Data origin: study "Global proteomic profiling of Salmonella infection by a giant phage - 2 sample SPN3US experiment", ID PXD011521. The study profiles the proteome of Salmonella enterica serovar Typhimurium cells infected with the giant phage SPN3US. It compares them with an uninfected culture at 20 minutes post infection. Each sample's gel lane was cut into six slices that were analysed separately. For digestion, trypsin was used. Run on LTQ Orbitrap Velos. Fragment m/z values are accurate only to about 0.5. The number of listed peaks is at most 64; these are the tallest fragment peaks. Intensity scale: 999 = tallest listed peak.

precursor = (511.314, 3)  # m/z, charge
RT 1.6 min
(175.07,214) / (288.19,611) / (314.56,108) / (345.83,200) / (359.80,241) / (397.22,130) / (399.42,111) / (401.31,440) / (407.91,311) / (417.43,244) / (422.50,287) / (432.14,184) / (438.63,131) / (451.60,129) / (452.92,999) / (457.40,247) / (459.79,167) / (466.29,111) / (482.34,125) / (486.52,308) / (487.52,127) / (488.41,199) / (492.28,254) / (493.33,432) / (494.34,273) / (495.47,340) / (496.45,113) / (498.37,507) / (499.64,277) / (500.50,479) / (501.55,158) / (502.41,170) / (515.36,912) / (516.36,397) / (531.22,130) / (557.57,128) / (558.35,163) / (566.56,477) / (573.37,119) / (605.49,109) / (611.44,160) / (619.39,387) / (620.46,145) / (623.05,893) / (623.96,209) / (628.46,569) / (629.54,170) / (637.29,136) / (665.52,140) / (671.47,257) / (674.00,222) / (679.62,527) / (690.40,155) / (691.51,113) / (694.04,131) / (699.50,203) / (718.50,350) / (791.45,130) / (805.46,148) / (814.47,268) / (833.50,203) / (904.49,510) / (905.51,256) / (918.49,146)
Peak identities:
452.92  b9++
515.36  y4
623.05  b12++
288.19  y2
628.46  y5
679.62  b13++
904.49  b9
500.50  b10-H2O++
566.56  b11++
401.31  y3
516.36  y4 iso1
619.39  b6
718.50  b7
407.91  y7++
814.47  y7
905.51  b9 iso1
457.40  y8++
417.43  b8++
359.80  b7++
175.07  y1
699.50  y6
833.50  b8
629.54  y5 iso1
611.44  y5-NH3
620.46  b6 iso1
Assignment: AAHLLIVDALNLIR, probability 0.99
Mods: none; Chemical formula: C70H122N20O18; Backbone bonds with an ion: 8 of 13; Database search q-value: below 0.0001; Measured neutral mass: 1530.920 Da